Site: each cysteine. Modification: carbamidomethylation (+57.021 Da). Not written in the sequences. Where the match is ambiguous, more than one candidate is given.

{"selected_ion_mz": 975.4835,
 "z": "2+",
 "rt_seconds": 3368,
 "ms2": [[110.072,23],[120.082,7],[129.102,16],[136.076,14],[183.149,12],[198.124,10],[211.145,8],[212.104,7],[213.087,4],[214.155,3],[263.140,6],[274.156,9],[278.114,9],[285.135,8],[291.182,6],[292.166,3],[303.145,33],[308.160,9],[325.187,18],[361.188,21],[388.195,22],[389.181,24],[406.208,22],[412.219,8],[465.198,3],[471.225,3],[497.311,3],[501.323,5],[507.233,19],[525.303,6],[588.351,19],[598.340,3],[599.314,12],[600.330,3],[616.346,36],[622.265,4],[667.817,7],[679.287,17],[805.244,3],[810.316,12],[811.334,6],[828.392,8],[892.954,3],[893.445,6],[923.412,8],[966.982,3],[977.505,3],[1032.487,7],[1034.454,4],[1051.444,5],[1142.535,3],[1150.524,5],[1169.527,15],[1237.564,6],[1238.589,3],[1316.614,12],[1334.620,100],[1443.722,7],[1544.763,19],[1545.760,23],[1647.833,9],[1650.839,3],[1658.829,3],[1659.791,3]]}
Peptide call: KYNPIPSVQLMGN[Deamidated]GFHF (confident, 99%)
Theoretical neutral mass: 1948.9506 Da; Mass error: +1.0 ppm; Intensity explained: 78%; Bond coverage: 12 of 16; Protein: Complement component C6 (C6, P13671); Residues: 183-199; Order not shown by the fragments: K1-Y2, P4-I5, V8-Q9, G14-F15
Fragment ions:
imm(H) 110.072
imm(F) 120.082
imm(Y) 136.076
internal-PI-CO 183.149
internal-PI 211.145
internal-NP 212.104
b2-H2O 274.156
internal-YN 278.114
y2-H2O 285.135
b2 292.166
y2 303.145
internal-NPI 325.187
b3-H2O 388.195
b3-NH3 389.181
b3 406.208
internal-PSVQ 412.219
y4 507.233
internal-PSVQL 525.303
a5 588.351
b5-H2O 598.340
b5-NH3 599.314
b5 616.346
y5 622.265
y12^2 667.817
y6 679.287
y7 810.316
b16^2 892.954
y8 923.412
precursor-NH3^2 966.982
y9-NH3 1034.454
y10 1150.524
y11 1237.564
y12-H2O 1316.614
y12 1334.620
b13 1443.722
y14 1544.763
y14 M+1 1545.760
b15 1647.833
y15 1658.829

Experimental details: The sample is from Homo sapiens. Tandem mass spectra were obtained by HCD.